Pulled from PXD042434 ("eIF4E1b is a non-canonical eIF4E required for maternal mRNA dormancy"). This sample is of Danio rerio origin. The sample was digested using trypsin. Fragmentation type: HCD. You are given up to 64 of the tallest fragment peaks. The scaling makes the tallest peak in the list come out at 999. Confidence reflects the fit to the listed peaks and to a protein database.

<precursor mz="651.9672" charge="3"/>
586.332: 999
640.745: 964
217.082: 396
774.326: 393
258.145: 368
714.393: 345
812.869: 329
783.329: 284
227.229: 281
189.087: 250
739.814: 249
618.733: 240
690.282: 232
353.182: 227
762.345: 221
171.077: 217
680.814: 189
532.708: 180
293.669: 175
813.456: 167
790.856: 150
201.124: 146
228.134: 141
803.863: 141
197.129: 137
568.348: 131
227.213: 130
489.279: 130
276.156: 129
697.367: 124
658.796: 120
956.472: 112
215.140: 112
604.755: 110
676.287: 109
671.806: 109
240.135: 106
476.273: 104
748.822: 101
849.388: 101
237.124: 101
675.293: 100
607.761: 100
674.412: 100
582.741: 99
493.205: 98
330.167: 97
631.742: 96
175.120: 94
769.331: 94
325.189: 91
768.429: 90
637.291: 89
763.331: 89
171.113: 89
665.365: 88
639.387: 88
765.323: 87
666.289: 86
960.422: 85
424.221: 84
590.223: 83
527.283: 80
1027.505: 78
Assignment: TDITYPTGFMDVVSIEK, carrying a calcium ion in place of two protons (+37.947 Da) at an undetermined site - high
Protein: Small ribosomal subunit protein eS4 (rps4x, Q642H9)
Residues: 78-94
Taxon: Danio rerio
Precursor neutral mass: 1952.880 Da
Explained peaks:
a2 189.087
b2 217.082
y2-18 258.145
y2 276.156
b3 330.167
y4 476.273
y12-18(2+) 671.806
y6 674.412
y12(2+) 680.814
y13(2+) 762.345
y14-18(2+) 803.863
y14(2+) 812.869